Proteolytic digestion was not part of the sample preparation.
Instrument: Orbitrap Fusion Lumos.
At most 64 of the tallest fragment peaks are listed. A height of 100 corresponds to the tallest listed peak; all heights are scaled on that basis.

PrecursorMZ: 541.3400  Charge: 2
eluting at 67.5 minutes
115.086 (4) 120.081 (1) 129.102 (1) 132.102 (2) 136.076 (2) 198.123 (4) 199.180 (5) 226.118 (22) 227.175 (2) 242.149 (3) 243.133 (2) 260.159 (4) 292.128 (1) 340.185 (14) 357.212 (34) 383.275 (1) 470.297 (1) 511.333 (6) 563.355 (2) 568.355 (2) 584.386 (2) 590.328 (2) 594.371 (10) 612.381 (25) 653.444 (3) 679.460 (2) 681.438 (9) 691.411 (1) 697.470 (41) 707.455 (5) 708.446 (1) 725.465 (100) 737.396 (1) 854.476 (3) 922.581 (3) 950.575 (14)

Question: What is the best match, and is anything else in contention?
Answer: RLLQTLPQL
Confidence: 99%

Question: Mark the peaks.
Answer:
m/z 725.465: b6
m/z 697.470: a6
m/z 357.212: y3
m/z 612.381: b5
m/z 226.118: int(PQ)
m/z 950.575: b8
m/z 340.185: y3-17
m/z 594.371: b5-18
m/z 511.333: b4
m/z 707.455: b6-18
m/z 199.180: int(LL-28)
m/z 198.123: int(PQ-28)
m/z 260.159: y2
m/z 922.581: a8
m/z 242.149: y2-18
m/z 132.102: y1
m/z 584.386: a5
m/z 243.133: y2-17
m/z 227.175: int(LL)
m/z 383.275: b3
m/z 470.297: y4

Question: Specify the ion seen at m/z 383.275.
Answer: For m/z 383.275, the assignment is b3: the first 3 residues (RLL), charge 1+.

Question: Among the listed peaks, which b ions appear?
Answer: b3, b4, b5, b6 and b8.

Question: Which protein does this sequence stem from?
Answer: E3 ubiquitin-protein ligase UBR4 (UBR4, Q5T4S7, Homo sapiens), residues 2980 to 2988.

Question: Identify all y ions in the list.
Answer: y1, y2, y3 and y4.